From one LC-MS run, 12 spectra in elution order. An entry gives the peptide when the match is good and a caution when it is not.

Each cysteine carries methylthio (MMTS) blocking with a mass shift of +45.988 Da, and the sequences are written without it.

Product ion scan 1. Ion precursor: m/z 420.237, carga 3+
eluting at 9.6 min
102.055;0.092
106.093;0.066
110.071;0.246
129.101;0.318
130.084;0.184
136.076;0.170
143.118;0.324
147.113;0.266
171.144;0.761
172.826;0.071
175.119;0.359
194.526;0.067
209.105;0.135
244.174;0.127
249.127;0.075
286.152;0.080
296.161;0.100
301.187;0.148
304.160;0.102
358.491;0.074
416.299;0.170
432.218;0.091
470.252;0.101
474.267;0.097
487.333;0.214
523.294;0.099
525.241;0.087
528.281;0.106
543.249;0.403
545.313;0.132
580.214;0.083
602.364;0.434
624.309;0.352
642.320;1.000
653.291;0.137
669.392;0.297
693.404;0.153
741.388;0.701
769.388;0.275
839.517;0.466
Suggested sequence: EREQLDALRK isolated at M+1
Confidence in the match: 0.99
Alternatives: none
Molecular formula: C52H92N18O18
Calculated mass: 1256.6837 Da
Bonds covered: 6 of 9
Neutral mass: 1257.689 Da (M+1 peak)
Order taken from the database: E1-R2, E3-Q4, L8-R9
Fragment annotation: 102.055 a1 | 129.101 y1-H2O | 147.113 y1 | 244.174 y4++ | 286.152 b2 | 416.299 y3 | 487.333 y4 | 525.241 b4-H2O | 543.249 b4 | 602.364 y5

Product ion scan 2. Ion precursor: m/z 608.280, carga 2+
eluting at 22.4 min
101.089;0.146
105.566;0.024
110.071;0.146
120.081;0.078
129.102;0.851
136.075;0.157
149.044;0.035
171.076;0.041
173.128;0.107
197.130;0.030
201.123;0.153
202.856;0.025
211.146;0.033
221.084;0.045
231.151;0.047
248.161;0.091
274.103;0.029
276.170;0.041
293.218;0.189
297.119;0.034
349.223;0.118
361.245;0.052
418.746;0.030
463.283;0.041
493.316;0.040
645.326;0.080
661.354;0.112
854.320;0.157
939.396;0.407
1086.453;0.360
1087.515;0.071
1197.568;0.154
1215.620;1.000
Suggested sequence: KFCEGQDLTK isolated at M+1
Confidence in the match: 0.99
Alternatives: none
Molecular formula: C51H83N13O17S2
Calculated mass: 1213.5471 Da
Bonds covered: 5 of 9
Neutral mass: 1214.545 Da (M+1 peak)
Order taken from the database: C3-E4, G5-D7, T9-K10
Fragment annotation: 120.081 immonium F | 129.102 y1-H2O | 248.161 y2 | 276.170 b2 | 297.119 b5-H2O++ | 361.245 y3 | 661.354 y6 | 854.320 b7 | 939.396 y8 | 1086.453 y9

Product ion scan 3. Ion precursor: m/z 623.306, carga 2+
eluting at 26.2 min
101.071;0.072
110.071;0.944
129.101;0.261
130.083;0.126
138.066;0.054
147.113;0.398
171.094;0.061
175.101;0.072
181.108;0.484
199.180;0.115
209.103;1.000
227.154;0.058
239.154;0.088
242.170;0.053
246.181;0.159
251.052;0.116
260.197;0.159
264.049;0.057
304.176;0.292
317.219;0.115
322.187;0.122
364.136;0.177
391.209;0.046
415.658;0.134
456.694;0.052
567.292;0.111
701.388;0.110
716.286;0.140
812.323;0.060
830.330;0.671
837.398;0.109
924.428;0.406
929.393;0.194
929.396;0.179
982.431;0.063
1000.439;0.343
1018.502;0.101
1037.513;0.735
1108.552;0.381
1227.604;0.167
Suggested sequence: HALSSACNVAVK
Confidence in the match: 0.99
Alternatives: none
Molecular formula: C51H88N16O16S2
Calculated mass: 1244.6006 Da
Bonds covered: 10 of 11
Neutral mass: 1244.597 Da
Order taken from the database: S5-A6
Fragment annotation: 110.071 immonium H | 129.101 y1-H2O | 147.113 y1 | 181.108 a2 | 209.103 b2 | 246.181 y2 | 264.049 internal CN | 304.176 b3-H2O | 317.219 y3 | 322.187 b3 | 391.209 b4-H2O | 456.694 b9-NH3++ | 567.292 b6 | 716.286 b7 | 812.323 b8-H2O | 830.330 b8 | 837.398 y8 | 924.428 y9 | 929.396 b9 | 982.431 b10-H2O | 1000.439 b10 | 1037.513 y10 | 1108.552 y11

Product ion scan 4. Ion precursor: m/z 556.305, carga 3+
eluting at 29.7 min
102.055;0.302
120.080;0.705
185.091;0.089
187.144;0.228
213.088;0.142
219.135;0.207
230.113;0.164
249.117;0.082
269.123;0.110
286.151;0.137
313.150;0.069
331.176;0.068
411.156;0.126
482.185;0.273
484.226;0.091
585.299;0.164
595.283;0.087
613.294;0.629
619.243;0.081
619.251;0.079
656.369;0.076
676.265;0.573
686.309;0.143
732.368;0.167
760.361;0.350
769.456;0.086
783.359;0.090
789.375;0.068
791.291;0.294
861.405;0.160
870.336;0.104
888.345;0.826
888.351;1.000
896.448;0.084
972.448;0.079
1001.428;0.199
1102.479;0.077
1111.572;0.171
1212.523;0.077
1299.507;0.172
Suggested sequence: GELRDDPIISTHLAK isolated at M+2
Confidence in the match: 0.70
Alternatives: another sequence or form (prob. 0.30)
Neutral mass: 1665.893 Da (M+2 peak)
Fragment annotation: 102.055 immonium E | 286.151 b5++ | 656.369 y6 | 686.309 b6 | 769.456 y7 | 783.359 b7 | 896.448 b8

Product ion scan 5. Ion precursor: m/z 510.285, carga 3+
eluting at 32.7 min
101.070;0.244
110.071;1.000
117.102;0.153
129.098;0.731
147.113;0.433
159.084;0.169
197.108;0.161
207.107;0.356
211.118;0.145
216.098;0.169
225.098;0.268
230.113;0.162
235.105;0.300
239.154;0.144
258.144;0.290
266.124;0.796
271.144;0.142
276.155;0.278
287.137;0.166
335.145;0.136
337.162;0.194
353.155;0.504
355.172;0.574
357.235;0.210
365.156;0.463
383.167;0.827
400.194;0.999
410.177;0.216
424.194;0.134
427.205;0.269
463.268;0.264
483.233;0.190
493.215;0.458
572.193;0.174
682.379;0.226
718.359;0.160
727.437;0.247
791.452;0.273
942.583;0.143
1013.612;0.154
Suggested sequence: none found
Neutral mass: 1527.833 Da

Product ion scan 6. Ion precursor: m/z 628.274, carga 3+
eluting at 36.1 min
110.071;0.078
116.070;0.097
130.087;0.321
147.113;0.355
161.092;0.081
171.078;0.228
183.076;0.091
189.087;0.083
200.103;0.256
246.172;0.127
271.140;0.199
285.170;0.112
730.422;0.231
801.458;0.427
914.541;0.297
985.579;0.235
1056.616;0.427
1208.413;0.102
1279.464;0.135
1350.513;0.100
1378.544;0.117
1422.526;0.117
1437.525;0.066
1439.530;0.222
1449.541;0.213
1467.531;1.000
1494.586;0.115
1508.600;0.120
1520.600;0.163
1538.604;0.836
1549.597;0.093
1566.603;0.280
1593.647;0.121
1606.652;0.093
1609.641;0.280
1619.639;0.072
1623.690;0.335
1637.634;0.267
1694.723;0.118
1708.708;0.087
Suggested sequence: unknown
Neutral mass: 1881.800 Da

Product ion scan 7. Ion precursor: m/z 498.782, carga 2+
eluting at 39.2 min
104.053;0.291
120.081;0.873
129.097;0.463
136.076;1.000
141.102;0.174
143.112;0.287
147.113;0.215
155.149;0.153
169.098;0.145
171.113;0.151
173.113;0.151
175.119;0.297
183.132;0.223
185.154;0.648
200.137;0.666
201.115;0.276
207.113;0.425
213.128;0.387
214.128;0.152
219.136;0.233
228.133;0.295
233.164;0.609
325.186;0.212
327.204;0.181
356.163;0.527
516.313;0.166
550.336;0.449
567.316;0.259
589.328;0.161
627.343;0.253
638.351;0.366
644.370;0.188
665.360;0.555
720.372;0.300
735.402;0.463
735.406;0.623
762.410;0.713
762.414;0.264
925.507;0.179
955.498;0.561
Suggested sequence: LFPAGVYTK isolated at M+1
Confidence in the match: 0.75
Alternatives: another sequence or form (prob. 0.25)
Neutral mass: 995.549 Da (M+1 peak)
Fragment annotation: 120.081 immonium F | 136.076 immonium Y | 147.113 y1 | 228.133 internal AGV | 233.164 a2 | 325.186 internal PAGV | 567.316 y5 | 638.351 y6 | 735.402 y7

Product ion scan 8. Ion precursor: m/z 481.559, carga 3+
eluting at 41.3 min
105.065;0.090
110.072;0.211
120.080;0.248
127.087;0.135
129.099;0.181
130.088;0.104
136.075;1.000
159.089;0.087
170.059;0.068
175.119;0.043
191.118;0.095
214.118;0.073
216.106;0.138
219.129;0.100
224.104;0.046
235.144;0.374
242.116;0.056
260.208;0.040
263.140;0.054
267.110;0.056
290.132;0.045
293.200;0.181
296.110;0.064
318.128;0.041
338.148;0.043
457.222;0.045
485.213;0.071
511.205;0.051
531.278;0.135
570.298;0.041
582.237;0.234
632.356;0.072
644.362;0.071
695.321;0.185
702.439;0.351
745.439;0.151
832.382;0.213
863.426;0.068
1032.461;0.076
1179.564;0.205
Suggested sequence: YVFAEHIASQCK isolated at M+1
Confidence in the match: 0.99
Alternatives: none
Molecular formula: C64H96N16O18S2
Calculated mass: 1440.6530 Da
Bonds covered: 7 of 11
Neutral mass: 1441.655 Da (M+1 peak)
Order taken from the database: Y1-V2, A4-E5, S9-Q10, C11-K12
Fragment annotation: 110.072 immonium H | 120.080 immonium F | 130.088 y1-NH3 | 136.075 immonium Y | 235.144 a2 | 263.140 b2 | 267.110 internal EH | 296.110 y2 | 338.148 internal AEH | 485.213 internal FAEH | 511.205 y4 | 582.237 y5 | 695.321 y6 | 832.382 y7 | 1032.461 y9

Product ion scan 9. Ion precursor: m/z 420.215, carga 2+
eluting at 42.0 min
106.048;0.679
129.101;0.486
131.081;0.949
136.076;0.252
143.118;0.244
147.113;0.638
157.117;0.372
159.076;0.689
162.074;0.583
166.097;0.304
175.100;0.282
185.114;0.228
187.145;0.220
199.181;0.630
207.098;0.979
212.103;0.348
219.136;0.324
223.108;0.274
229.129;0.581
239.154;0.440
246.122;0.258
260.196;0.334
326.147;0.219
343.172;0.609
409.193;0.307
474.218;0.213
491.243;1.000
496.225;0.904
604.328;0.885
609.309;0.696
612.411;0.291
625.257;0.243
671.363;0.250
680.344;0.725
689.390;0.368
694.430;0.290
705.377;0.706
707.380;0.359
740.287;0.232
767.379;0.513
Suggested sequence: ASALSCLK isolated at M+1
Confidence in the match: 0.99
Alternatives: none
Molecular formula: C34H63N9O11S2
Calculated mass: 837.4088 Da
Bonds covered: 7 of 7
Neutral mass: 838.415 Da (M+1 peak)
Order taken from the database: none
Fragment annotation: 129.101 y1-H2O | 131.081 a2 | 147.113 y1 | 159.076 b2 | 212.103 b3-H2O | 260.196 y2 | 409.193 y3 | 496.225 y4 | 609.309 y5 | 680.344 y6 | 767.379 y7

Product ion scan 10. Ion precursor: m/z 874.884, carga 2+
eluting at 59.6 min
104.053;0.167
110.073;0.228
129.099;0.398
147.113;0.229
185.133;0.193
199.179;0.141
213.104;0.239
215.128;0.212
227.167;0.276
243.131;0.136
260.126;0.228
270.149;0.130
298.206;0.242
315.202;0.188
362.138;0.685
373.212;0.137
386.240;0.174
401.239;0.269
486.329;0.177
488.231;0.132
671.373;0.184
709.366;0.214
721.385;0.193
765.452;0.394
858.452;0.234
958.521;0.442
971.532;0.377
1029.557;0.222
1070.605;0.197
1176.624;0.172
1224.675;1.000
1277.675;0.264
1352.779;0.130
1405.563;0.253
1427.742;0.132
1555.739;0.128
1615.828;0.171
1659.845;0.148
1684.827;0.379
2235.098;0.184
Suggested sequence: TCTSFAFTQINPEDK isolated at M+1
Confidence in the match: 0.30
Alternatives: TCTSFAFTQIN(+0.98)PEDK (prob. 0.05); another sequence or form (prob. 0.65)
The 1 Da shift has two readings: isotope or deamidation.
Neutral mass: 1747.753 Da (M+1 peak)
Fragment annotation, taking the likeliest candidate: 147.113 y1 | 488.231 y4

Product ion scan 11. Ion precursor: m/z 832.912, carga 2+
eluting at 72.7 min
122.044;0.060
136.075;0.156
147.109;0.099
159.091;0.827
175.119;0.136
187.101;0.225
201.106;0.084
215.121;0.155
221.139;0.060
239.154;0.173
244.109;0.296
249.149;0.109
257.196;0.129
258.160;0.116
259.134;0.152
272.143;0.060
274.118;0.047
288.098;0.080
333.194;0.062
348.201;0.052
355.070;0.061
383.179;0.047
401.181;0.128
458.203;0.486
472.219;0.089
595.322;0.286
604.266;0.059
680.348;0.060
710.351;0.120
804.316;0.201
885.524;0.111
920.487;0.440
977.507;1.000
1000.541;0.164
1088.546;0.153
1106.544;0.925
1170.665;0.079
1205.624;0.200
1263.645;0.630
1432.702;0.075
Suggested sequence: DVWGVEGPIDTAFTR isolated at M+2
Confidence in the match: 0.99
Alternatives: none
Molecular formula: C75H111N19O24
Calculated mass: 1661.8049 Da
Bonds covered: 8 of 14
Neutral mass: 1663.809 Da (M+2 peak)
Order taken from the database: D1-W3, P8-I9, T11-T14
Fragment annotation: 159.091 immonium W | 175.119 y1 | 244.109 internal WG | 258.160 y2-H2O | 383.179 b3-H2O | 401.181 b3 | 458.203 b4 | 472.219 internal WGVE | 595.322 y5 | 710.351 y6 | 920.487 y8 | 977.507 y9 | 1088.546 y10-H2O | 1106.544 y10 | 1205.624 y11

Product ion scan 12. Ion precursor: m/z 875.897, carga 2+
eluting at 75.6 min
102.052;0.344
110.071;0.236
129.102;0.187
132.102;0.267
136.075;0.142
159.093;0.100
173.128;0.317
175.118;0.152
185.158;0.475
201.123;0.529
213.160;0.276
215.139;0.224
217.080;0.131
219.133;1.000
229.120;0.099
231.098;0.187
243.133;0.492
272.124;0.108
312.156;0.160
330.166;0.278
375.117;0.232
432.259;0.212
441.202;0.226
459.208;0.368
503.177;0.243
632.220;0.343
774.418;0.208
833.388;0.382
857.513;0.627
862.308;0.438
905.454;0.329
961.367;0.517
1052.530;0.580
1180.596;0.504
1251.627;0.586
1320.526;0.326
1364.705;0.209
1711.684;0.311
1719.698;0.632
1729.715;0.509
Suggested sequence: IESEPCQQETEVLSL
Confidence in the match: 0.99
Alternatives: none
Molecular formula: C72H119N17O29S2
Calculated mass: 1749.7801 Da
Bonds covered: 7 of 14
Neutral mass: 1749.779 Da
Order taken from the database: I1-E2, P5-Q8, E9-E11, V12-L13
Fragment annotation: 132.102 y1 | 201.123 y2-H2O | 215.139 a2 | 219.133 y2 | 243.133 b2 | 312.156 b3-H2O | 330.166 b3 | 375.117 internal PCQ | 441.202 b4-H2O | 459.208 b4 | 503.177 internal PCQQ | 632.220 internal PCQQE | 961.367 b8 | 1320.526 b11

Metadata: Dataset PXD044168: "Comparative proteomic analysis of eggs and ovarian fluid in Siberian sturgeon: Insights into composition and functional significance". The sample analysed here came from Acipenser baerii. Digestion of the proteins employed trypsin. Tandem mass spectra were obtained on Orbitrap Exploris 480.